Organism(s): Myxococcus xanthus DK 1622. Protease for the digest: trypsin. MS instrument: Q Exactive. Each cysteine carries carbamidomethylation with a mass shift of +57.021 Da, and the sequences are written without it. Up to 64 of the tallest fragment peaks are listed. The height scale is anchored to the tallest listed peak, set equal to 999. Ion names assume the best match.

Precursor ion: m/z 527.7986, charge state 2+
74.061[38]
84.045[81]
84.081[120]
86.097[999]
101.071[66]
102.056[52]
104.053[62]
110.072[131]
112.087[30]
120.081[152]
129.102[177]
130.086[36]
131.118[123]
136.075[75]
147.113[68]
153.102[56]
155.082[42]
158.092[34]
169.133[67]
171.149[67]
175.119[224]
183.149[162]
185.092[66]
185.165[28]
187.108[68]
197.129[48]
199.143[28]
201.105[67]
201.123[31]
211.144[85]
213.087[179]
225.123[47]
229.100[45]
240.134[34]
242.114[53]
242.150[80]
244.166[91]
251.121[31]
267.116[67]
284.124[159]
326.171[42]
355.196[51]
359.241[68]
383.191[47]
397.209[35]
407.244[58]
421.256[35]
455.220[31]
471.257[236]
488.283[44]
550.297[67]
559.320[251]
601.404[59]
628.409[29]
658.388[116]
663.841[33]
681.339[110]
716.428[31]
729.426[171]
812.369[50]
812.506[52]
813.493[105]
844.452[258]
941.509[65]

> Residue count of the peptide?
Its length is 10 residues.

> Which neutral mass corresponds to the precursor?
Neutral mass: 1053.583 Da; formula: (m/z − 1.00728) × 2.

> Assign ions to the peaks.
imm. E-18 84.045
imm. L/I 86.097
imm. E 102.056
imm. R-17 112.087
y1-17 158.092
y1 175.119
a2 183.149
internal PD-28 185.092
b2 211.144
internal PD 213.087
internal AVA 242.150
internal PDA 284.124
b3 326.171
y3 359.241
internal PDAV 383.191
b4 397.209
y9^2+ 471.257
y4 488.283
y5 559.320
y6 658.388
y7 729.426
y8 844.452
y9 941.509

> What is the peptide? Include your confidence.
LPDAVAEALR (0.99)

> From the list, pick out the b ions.
b2, b3 and b4.

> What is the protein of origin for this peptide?
TssC1 N-terminal domain-containing protein (MXAN_0113, Q1DG27), residues 129 to 138.

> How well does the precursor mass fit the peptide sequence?
The m/z should be 527.7982 in theory, so the error is +0.7 ppm.